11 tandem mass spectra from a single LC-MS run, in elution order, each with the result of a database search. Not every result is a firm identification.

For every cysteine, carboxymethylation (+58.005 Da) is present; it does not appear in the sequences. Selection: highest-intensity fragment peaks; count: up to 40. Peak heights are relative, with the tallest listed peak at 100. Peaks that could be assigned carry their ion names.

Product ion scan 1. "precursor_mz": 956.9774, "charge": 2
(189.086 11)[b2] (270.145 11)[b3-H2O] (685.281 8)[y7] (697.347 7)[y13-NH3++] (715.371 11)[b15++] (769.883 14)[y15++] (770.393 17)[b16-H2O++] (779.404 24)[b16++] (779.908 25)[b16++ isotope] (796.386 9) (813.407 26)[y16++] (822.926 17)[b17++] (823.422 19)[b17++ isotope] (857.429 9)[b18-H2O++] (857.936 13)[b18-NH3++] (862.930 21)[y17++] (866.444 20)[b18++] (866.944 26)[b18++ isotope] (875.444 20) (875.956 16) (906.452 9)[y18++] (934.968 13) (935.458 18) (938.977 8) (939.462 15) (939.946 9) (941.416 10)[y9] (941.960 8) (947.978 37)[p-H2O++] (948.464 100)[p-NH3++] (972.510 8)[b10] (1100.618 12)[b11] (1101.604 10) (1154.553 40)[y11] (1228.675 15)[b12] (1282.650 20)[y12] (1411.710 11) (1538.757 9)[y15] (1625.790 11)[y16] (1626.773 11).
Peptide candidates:
  TSVSGAQKGRKQGGSQSSY, 99%
Modifications: none; From protein: Semenogelin-1 (SEMG1, P04279)

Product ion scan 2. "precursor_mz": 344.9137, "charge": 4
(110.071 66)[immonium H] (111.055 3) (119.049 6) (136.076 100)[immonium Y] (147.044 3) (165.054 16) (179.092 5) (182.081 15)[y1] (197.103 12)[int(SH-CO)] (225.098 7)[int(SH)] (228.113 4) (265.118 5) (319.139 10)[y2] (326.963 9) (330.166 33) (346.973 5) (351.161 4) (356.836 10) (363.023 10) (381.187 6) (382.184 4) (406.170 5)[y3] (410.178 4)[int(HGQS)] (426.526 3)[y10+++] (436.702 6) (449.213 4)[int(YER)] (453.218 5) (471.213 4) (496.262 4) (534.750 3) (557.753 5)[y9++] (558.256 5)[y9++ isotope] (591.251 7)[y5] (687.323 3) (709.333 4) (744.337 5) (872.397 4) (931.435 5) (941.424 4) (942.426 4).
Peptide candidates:
  VYERTHGQSHY, 98%
Modifications: none; From protein: Protamine-2 (PRM2, P04554)

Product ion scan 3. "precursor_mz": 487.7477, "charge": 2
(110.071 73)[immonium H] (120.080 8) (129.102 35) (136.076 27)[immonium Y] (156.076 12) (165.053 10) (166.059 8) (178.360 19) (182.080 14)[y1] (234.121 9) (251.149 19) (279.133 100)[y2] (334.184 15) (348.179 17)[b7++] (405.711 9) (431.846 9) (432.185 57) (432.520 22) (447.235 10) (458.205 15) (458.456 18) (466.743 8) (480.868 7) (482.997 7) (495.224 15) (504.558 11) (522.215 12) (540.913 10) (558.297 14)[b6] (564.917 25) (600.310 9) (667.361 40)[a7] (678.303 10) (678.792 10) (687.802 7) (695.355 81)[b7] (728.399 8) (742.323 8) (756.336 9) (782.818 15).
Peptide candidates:
  RGSISGHPY selected as M+1, 70%

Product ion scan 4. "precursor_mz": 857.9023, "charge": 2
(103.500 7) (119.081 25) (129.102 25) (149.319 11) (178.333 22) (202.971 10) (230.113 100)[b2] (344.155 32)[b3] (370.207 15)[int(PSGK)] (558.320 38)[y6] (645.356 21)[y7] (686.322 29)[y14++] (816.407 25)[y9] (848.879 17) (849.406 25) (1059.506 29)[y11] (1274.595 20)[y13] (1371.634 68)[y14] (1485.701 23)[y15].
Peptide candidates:
  TQNPSQDQGNSPSGKGL, 45%
  TQNPSQDQGNSPSGKGI, 45%

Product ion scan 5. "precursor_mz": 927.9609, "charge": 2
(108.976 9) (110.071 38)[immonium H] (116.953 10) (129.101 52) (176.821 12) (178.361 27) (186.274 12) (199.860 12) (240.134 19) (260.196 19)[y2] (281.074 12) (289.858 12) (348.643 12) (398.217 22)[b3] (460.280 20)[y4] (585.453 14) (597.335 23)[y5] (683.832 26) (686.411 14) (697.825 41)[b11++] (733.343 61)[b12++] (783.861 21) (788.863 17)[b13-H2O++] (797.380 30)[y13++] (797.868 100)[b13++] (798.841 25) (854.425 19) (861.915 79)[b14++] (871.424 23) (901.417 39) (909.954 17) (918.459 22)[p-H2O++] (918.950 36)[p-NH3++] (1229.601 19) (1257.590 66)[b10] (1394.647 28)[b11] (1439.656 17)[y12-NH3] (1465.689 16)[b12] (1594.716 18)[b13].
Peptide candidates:
  FLHQSREETEHAEKL selected as M+1, 99%
Modifications: none; From protein: Ferritin, mitochondrial (FTMT, Q8N4E7)

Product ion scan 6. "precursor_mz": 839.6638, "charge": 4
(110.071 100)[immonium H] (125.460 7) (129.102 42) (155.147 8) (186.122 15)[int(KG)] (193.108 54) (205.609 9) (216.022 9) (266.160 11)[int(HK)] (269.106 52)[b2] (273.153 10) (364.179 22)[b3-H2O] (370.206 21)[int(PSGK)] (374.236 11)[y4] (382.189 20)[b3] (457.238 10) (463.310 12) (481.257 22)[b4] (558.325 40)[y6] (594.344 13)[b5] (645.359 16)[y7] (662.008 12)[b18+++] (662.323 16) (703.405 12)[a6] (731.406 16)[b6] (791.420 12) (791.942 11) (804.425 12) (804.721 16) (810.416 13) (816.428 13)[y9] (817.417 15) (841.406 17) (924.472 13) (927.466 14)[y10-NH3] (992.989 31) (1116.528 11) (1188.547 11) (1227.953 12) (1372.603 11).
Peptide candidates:
  HMIVIHHKGGQAHHGTQNPSQDQGNSPSGKGL selected as M+1, 80%

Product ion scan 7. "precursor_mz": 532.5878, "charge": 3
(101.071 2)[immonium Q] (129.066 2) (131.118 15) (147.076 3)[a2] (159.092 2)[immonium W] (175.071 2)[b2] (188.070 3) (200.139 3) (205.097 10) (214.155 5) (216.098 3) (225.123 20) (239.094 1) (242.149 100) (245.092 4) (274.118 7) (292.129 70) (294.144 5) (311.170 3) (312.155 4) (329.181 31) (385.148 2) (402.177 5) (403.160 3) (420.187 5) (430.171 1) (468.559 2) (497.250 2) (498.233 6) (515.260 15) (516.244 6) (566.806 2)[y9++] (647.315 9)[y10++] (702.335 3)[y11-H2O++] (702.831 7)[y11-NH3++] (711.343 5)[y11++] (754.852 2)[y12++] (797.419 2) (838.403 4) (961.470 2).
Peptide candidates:
  SSQCSNTEKRLWV, 90%
Modifications: only the fixed ones; From protein: Semenogelin-2 (SEMG2, Q02383)

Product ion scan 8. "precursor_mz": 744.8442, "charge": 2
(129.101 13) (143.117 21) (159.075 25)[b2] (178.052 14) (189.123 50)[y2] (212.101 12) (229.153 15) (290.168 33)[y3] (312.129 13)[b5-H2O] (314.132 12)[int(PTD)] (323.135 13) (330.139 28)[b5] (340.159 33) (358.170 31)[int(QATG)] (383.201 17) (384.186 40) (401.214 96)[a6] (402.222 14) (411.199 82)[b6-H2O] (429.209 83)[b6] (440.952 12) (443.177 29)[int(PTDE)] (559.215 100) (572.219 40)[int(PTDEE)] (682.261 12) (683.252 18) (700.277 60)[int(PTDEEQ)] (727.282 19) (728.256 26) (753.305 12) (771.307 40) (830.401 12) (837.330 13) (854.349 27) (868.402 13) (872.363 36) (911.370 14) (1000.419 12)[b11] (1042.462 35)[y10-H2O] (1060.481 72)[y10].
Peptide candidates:
  ASGGGVPTDEEQATGL, 90%
Modifications: none; From protein: Cytochrome c oxidase subunit 5B, mitochondrial (COX5B, P10606)

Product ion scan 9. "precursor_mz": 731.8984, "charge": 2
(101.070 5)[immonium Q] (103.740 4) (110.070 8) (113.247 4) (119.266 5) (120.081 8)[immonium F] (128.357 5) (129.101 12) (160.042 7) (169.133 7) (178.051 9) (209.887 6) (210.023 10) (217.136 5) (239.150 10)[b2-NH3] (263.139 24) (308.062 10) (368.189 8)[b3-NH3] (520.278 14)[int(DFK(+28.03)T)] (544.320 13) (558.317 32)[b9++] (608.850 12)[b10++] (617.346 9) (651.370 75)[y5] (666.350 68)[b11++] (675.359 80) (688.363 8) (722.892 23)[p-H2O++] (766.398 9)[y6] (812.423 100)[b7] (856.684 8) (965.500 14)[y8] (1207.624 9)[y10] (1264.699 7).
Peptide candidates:
  VREIAQDFK(+28.03)TDL, 85%
Modifications: dimethylation on K9

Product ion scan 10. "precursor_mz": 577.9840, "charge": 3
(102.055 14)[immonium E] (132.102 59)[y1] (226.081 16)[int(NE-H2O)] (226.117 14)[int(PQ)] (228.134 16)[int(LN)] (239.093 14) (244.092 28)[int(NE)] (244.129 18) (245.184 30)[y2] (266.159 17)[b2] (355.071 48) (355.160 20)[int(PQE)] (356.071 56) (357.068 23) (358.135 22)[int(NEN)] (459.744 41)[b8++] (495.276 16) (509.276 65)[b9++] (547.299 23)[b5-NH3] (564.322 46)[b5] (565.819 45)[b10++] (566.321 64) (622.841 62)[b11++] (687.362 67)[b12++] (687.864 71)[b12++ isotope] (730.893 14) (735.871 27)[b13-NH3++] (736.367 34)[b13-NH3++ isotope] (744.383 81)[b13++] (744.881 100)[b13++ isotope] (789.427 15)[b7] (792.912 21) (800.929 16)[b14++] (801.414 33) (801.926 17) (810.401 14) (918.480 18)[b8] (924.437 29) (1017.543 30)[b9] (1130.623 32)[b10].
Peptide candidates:
  KHQGLPQEVLNENLL, 99%
Modifications: none; From protein: Alpha-S1-casein (CSN1S1, P02662)

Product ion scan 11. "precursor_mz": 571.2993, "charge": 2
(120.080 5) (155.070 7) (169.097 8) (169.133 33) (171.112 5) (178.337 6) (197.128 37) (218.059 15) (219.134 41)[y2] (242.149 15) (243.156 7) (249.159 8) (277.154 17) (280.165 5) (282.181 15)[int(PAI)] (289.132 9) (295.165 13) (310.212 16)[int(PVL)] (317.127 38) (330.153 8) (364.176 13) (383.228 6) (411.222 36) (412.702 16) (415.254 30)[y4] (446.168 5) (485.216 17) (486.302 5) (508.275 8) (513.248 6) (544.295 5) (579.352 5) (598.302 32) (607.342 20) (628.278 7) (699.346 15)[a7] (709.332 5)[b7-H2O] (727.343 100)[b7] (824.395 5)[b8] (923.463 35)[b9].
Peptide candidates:
  CGVPAIQPVLS, 70%

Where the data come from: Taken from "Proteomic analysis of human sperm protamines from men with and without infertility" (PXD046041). The biological material was derived from Homo sapiens. Conditions of this sample: material: sperm; extract: acid-extracted protamines, gel bands of protamine 1 and 2. The proteins underwent chymotrypsin digestion. Spectra from Orbitrap Fusion Lumos.